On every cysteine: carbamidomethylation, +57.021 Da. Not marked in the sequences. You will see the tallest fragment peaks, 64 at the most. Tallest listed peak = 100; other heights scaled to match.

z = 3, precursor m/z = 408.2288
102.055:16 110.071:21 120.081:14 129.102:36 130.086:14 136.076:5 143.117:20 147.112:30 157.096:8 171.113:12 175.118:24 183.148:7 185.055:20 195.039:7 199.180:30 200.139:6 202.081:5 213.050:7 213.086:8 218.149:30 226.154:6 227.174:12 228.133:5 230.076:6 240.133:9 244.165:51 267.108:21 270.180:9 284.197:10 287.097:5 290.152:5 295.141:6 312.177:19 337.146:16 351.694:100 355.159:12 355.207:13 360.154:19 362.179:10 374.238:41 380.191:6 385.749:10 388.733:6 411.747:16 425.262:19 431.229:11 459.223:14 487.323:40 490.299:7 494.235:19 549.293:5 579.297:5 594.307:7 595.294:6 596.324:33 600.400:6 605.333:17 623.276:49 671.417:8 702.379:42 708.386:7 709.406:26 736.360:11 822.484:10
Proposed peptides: {"HELNELLGVAK": "fairly high, 90%"}
Mods: none; Elemental formula: C54H91N15O17; Theoretical neutral mass: 1221.6717 Da; Intensity explained: 40%
Identified fragments: {"147.112": "y1", "218.149": "y2", "374.238": "y4", "487.323": "y5", "244.165": "y5++", "267.108": "b2", "380.191": "b3", "494.235": "b4", "623.276": "b5", "736.360": "b6", "129.102": "y1-H2O", "130.086": "y1-NH3", "200.139": "y2-H2O", "362.179": "b3-H2O", "228.133": "int(GVA)", "270.180": "int(LGV)", "284.197": "int(LLG)", "102.055": "Imm-E", "110.071": "Imm-H"}

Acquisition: Sample origin: Marchantia polymorpha. The protein sample was treated with trypsin for digestion. Precursors were fragmented using HCD; instrument: Q Exactive Plus.